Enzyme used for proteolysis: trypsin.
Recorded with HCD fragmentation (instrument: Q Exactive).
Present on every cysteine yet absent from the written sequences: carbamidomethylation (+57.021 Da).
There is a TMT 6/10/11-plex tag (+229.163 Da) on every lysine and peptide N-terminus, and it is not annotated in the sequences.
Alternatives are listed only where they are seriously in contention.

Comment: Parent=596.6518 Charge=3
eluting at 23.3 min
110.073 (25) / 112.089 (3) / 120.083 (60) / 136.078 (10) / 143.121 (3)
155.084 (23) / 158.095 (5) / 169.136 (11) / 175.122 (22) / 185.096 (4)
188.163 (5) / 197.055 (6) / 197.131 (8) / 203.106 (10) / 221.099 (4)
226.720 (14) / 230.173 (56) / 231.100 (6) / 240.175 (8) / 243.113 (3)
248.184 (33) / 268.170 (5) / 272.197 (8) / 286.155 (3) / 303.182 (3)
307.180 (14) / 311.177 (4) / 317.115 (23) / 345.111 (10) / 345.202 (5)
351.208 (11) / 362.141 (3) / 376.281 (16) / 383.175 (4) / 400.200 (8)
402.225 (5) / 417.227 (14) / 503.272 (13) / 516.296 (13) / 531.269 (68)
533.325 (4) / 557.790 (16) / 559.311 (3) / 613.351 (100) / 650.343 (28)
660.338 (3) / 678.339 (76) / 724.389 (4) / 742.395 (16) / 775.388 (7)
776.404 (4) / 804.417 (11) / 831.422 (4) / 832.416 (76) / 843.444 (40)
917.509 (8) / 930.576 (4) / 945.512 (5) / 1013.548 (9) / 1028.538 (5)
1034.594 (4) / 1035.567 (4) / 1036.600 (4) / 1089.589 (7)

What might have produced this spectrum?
{"DGEFPGITEPVNQR": "firm"}

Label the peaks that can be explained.
y5 (613.351); b6 (832.416); b4 (678.339); b3 (531.269); Imm-F (120.083); whole tag (230.173); y7 (843.444); a4 (650.343); int(PG) (155.084); y1 (175.122); y6 (742.395); y3 (417.227); y5^2+ (307.180); a3 (503.272); y4 (516.296); a6 (804.417); int(PV-28) (169.136); int(TE-28) (203.106); y9 (1013.548); int(PV) (197.131); y3-17 (400.200); b5 (775.388); int(TE) (231.100); b1 (345.202); b2 (402.225); int(PGI) (268.170); y1-17 (158.095); b8-18 (1028.538); y6-18 (724.389); b5 isotope (776.404); int(PVN) (311.177); Imm-R-17 (112.089); y2 (303.182); int(NQ) (243.113); y2-17 (286.155)

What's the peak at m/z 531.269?
Identity of m/z 531.269: b3 - the first 3 residues (DGE), charge 1+.

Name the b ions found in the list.
b1, b2, b3, b4, b5 and b6.

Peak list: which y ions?
y1, y2, y3, y4, y5, y6, y7 and y9.

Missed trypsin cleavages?
No.